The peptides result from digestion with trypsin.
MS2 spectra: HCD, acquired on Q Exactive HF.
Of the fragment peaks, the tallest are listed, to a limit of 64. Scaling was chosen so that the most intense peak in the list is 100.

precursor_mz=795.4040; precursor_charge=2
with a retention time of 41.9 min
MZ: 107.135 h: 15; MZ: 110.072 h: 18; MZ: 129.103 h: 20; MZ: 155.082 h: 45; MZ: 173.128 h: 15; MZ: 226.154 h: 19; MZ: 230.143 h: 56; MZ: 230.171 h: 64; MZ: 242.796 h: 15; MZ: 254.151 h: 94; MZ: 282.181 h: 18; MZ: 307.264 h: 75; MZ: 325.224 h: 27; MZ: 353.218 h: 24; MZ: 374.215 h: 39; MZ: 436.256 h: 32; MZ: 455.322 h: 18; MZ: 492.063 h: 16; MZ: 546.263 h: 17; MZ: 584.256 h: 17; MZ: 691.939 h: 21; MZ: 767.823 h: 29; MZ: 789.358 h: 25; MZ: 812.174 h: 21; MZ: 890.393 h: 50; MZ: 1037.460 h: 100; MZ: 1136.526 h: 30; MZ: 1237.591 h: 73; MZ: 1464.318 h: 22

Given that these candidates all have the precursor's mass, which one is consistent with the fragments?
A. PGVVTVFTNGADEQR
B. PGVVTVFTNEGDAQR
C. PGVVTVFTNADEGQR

PGVVTVFTNEGDAQR (B). A count of matched b and y ions gives 8 for A, 10 for B and 8 for C.

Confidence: 90%
Marked peaks: b2 155.082; a3 226.154; b3 254.151; a4 325.224; b4 353.218; y3 374.215; b5-H2O 436.256; y5 546.263; y7 789.358; y8 890.393; y9 1037.460; y10 1136.526; y11 1237.591